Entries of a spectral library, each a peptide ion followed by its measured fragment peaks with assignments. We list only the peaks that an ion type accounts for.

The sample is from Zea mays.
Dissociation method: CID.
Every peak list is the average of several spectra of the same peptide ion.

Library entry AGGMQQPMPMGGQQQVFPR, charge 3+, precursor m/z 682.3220
272.167: 171 = y2
419.234: 293 = y3
445.179: 186 = b5
518.301: 363 = y4
556.211: 196 = b6-NH3
573.236: 717 = b6
614.291: 211 = y11-NH3++
622.805: 999 = y11++
646.359: 493 = y5
670.288: 320 = b7
736.851: 350 = y13++
774.412: 441 = y6
801.328: 742 = b8
1016.515: 373 = y9
1147.556: 103 = y10
1244.592: 186 = y11
Estimated confidence: near certain